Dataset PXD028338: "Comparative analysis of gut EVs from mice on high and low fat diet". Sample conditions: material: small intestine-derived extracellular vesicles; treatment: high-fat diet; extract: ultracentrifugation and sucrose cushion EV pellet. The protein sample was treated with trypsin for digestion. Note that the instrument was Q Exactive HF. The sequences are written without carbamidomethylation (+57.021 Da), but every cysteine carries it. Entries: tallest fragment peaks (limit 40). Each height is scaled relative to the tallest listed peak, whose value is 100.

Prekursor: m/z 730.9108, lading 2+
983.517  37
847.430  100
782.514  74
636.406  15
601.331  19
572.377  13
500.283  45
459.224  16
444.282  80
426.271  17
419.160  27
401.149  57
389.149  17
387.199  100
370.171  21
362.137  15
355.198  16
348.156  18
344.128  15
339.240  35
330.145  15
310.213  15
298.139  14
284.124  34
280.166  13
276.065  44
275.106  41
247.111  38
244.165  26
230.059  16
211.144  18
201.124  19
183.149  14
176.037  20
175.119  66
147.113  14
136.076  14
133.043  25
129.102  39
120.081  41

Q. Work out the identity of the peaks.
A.
147.113  y1 +K
444.282  y4 +PTV
572.377  y5 +K
782.514  y7 +PL
176.037  b1 +(+27.99)-M(+15.99)
275.106  b2 +V
362.137  b3 +S
419.160  b4 +G
129.102  y1-H2O
426.271  y4-H2O
298.139  b3-CH4SO
344.128  b3-H2O
401.149  b4-H2O
247.111  a2
339.240  int PLK
636.406  int PLKPTV
120.081  Imm-F

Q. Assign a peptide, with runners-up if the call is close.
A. (+27.99)-M(+15.99)VSGFIPLKPTVK - 0.85; M(+15.99)VS(+27.99)GFIPLKPTVK - 0.05

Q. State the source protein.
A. Alpha-2-macroglobulin-P (A2m, Q6GQT1), residues 1385 to 1397; the same sequence is also encoded elsewhere (other genes: 1).

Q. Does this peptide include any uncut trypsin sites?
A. The peptide contains none.

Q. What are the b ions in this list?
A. b1, b2, b3 and b4.

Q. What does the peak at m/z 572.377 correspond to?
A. m/z 572.377 is labelled y5, which refers to the last 5 residues (KPTVK), charge 1+.